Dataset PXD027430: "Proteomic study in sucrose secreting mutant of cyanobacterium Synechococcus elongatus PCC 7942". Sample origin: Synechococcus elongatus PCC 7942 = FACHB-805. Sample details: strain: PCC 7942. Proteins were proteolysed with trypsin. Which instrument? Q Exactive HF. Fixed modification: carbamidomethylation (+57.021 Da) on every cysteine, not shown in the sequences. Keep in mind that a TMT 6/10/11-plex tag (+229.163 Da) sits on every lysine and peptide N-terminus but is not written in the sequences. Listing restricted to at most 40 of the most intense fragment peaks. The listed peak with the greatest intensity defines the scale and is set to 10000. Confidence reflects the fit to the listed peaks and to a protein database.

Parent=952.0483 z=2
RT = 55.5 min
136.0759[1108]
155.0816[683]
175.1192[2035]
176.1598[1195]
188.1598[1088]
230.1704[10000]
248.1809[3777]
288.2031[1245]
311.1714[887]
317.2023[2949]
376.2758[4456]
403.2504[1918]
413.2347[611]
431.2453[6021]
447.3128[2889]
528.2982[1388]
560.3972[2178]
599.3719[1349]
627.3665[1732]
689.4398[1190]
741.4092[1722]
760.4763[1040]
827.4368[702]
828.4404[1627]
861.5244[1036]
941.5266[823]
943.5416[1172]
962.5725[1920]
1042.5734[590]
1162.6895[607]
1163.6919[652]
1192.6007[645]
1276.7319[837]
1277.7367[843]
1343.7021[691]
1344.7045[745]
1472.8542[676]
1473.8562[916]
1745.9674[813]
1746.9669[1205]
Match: SNPVNSITTAELAK
How sure: 0.99
Could also be: none in contention
Modifications: only the fixed ones; Formula: C77[13C]8H145N19[15N]2O27; Precursor mass error: -0.4 ppm; Matched intensity: 79%; Backbone bonds with an ion: 13 of 13; From protein: Protein SphX (sphX, P39665); Taxon: Synechococcus elongatus; Residues whose order the peaks leave open: none
Fragment ions:
136.0759[1108] unknown
155.0816[683] unknown
175.1192[2035] unknown
176.1598[1195] unknown
188.1598[1088] unknown
230.1704[10000] intact tag
248.1809[3777] unknown
288.2031[1245] unknown
311.1714[887] int. NPV
317.2023[2949] b1
376.2758[4456] y1
403.2504[1918] a2
413.2347[611] b2-H2O
431.2453[6021] b2
447.3128[2889] y2
528.2982[1388] b3
560.3972[2178] y3
599.3719[1349] a4
627.3665[1732] b4
689.4398[1190] y4
741.4092[1722] b5
760.4763[1040] y5
827.4368[702] unknown
828.4404[1627] b6
861.5244[1036] y6
941.5266[823] b7
943.5416[1172] parent-NH3++
962.5725[1920] y7
1042.5734[590] b8
1162.6895[607] y9
1163.6919[652] y9 13C
1192.6007[645] unknown
1276.7319[837] y10
1277.7367[843] y10 13C
1343.7021[691] b11
1344.7045[745] b11 13C
1472.8542[676] y12
1473.8562[916] y12 13C
1745.9674[813] unknown
1746.9669[1205] unknown